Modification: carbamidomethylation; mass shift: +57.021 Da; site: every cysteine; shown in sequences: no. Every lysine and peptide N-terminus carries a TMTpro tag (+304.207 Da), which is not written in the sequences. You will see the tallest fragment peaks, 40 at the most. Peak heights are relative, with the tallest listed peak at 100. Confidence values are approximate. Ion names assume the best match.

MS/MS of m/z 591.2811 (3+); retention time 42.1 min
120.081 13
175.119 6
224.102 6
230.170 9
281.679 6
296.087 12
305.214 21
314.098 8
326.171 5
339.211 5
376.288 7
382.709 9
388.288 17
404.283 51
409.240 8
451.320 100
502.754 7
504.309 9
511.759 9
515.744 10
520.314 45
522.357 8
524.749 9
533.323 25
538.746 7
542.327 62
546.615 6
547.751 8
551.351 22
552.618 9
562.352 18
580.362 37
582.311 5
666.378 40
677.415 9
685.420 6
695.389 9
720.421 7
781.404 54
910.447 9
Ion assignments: 120.08 = imm F, 281.68 = y2-H2O++, 305.21 = tag ion, 376.29 = a1, 382.71 = y4-H3PO4++, 404.28 = b1, 451.32 = y1, 551.35 = b2, 562.35 = y2-H2O, 580.36 = y2, 666.38 = b3, 695.39 = y3, 781.40 = b4, 910.45 = b5
Match: VFDDES[Phospho]DEK
Probability correct: 0.99
PTMs: phosphorylation on S6
Chemical formula: C61[13C]14H117N12[15N]4O30P
Precursor error: +0.3 ppm
Backbone bonds with an ion: 8 of 8
Taxon: Homo sapiens
Measured neutral mass: 1770.821 Da

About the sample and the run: This one is from Homo sapiens. Conditions of this sample: extract: phosphopeptide enrichment (Fe-NTA). Digestion protease: trypsin. Fragmentation by HCD; spectra measured on Orbitrap Fusion Lumos.